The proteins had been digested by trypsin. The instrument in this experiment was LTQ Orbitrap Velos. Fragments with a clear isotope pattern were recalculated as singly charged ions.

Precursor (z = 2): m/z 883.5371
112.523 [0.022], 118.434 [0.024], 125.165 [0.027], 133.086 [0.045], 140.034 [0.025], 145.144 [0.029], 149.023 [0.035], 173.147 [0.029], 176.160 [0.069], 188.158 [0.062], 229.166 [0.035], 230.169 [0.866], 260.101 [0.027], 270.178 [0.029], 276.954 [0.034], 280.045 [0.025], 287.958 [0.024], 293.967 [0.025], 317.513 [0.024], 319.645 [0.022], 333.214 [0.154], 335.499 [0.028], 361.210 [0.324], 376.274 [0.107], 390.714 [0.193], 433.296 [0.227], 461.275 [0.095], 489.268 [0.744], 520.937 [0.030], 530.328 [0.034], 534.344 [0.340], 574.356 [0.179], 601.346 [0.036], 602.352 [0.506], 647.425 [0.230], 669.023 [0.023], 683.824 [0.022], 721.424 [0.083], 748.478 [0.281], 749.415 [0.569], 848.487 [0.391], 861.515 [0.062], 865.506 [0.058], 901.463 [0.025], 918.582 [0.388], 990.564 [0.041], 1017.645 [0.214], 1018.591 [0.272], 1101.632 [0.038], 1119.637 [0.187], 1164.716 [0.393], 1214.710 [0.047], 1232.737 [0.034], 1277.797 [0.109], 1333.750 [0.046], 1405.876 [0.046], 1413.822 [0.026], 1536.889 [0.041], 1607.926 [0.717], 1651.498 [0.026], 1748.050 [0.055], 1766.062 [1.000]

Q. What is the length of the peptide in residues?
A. A total of 11 residues.

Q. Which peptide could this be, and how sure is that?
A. [+42.0106]-MQIFVK[+229.1629]TLTGK[+229.1629] 0.99

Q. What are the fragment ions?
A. 230.169 [cleaved tag] | 376.274 [y1] | 433.296 [y2] | 534.344 [y3] | 647.425 [y4] | 748.478 [y5] | 1018.591 [b6] | 1101.632 [b7-H2O] | 1119.637 [b7] | 1214.710 [b8-H2O] | 1232.737 [b8] | 1333.750 [b9] | 1766.062 [p]

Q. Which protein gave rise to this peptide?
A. Ubiquitin-ribosomal protein eS31 fusion protein (Rps27a, P62983), residues 1 to 11; it is shared, with other genes numbering 6.

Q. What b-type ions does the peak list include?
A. b6, b7, b8 and b9.

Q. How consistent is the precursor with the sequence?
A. The expected m/z is 883.5362, making the error +1.1 ppm.